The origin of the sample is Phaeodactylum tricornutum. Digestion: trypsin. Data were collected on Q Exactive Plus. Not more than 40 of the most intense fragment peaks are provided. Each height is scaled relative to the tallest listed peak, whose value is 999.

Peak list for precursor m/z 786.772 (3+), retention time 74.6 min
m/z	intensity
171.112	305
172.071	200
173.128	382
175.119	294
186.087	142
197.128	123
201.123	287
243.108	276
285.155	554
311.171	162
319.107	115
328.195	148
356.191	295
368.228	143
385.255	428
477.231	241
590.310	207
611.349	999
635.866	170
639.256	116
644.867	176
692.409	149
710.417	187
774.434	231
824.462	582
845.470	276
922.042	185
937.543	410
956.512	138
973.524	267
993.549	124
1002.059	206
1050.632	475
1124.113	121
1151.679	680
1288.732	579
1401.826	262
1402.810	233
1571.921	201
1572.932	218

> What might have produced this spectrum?
IGNAC(cam)GTIGLLHTLLNVPEPLR, 99%

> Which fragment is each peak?
b2 171.112, internal GN 172.071, y1 175.119, internal NA 186.087, internal VP 197.128, internal GNA 243.108, b3 285.155, internal NVP 311.171, internal C(cam)GT 319.107, a4 328.195, b4 356.191, y3-NH3 368.228, y3 385.255, y5 611.349, y11-H2O++ 635.866, y11++ 644.867, y6-H2O 692.409, y6 710.417, y7 824.462, y17++ 922.042, y8 937.543, y18-NH3++ 993.549, y18++ 1002.059, y9 1050.632, y10 1151.679, y11 1288.732, y12 1401.826, y14 1571.921, y14 iso1 1572.932
Further peaks fit a co-eluting peptide: SINPDEAVAYGATVQAAILSGADK, 3+, precursor 787.74. Ions: b2 201.123, y5 477.231, y6 590.310, y8 774.434, y9 845.470, y10 973.524